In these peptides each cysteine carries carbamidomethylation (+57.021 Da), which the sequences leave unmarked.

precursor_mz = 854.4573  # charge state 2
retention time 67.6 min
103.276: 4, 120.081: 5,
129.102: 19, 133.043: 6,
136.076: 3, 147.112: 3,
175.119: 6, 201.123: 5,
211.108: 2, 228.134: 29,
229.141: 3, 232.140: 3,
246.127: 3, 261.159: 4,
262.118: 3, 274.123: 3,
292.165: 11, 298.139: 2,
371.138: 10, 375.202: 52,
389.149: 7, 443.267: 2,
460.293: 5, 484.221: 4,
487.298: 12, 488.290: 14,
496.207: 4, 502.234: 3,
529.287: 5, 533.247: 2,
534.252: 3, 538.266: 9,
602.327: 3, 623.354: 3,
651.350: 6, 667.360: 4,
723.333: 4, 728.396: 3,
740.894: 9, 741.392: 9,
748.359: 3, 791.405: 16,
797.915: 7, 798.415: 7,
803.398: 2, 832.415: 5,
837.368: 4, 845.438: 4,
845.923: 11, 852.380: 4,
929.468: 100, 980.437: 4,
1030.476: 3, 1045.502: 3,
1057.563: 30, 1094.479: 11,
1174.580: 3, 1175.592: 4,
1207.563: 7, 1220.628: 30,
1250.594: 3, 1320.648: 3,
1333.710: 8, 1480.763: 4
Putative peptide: INFLYKPTEDLQAR
Certainty: 99%
PTMs: none; Mass error: +0.5 ppm; Matched intensity: 68%; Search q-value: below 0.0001; From protein: TonB-dependent receptor (DWX27_06960, A0AAQ0RTQ3); Taxon: Bacteroides intestinalis
Peak labels:
103.276: 4 = unassigned, 120.081: 5 = imm. F,
129.102: 19 = unassigned, 133.043: 6 = unassigned,
136.076: 3 = imm. Y, 147.112: 3 = unassigned,
175.119: 6 = y(1), 201.123: 5 = unassigned,
211.108: 2 = b(2)-NH3, 228.134: 29 = b(2),
229.141: 3 = unassigned, 232.140: 3 = unassigned,
246.127: 3 = unassigned, 261.159: 4 = int(FL),
262.118: 3 = int(NF), 274.123: 3 = unassigned,
292.165: 11 = int(YK), 298.139: 2 = unassigned,
371.138: 10 = unassigned, 375.202: 52 = b(3),
389.149: 7 = unassigned, 443.267: 2 = unassigned,
460.293: 5 = a(4), 484.221: 4 = unassigned,
487.298: 12 = y(4), 488.290: 14 = b(4),
496.207: 4 = unassigned, 502.234: 3 = unassigned,
529.287: 5 = y(9)++, 533.247: 2 = unassigned,
534.252: 3 = unassigned, 538.266: 9 = int(NFLY),
602.327: 3 = y(5), 623.354: 3 = a(5),
651.350: 6 = b(5), 667.360: 4 = y(11)++,
723.333: 4 = unassigned, 728.396: 3 = unassigned,
740.894: 9 = y(12)++, 741.392: 9 = y(12)++ isotope,
748.359: 3 = unassigned, 791.405: 16 = unassigned,
797.915: 7 = y(13)++, 798.415: 7 = y(13)++ isotope,
803.398: 2 = unassigned, 832.415: 5 = y(7),
837.368: 4 = unassigned, 845.438: 4 = unassigned,
845.923: 11 = unassigned, 852.380: 4 = unassigned,
929.468: 100 = y(8), 980.437: 4 = unassigned,
1030.476: 3 = unassigned, 1045.502: 3 = unassigned,
1057.563: 30 = y(9), 1094.479: 11 = unassigned,
1174.580: 3 = unassigned, 1175.592: 4 = unassigned,
1207.563: 7 = unassigned, 1220.628: 30 = y(10),
1250.594: 3 = unassigned, 1320.648: 3 = unassigned,
1333.710: 8 = y(11), 1480.763: 4 = unassigned
Probable second peptide in the scan: EVCLLNQENIM[Oxidation]DSK [z=2] - y(1) at 147.11 | b(3) at 389.15 | y(4) at 496.21 | b(4) at 502.23 | y(6) at 723.33 | y(7) at 852.38 | y(8) at 980.44 | y(9) at 1094.48 | y(10) at 1207.56 | y(11) at 1320.65

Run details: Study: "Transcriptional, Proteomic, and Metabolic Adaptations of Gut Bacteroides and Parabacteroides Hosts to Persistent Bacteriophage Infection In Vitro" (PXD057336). The sample was digested using trypsin. Which instrument and fragmentation? Orbitrap Exploris 480 and HCD.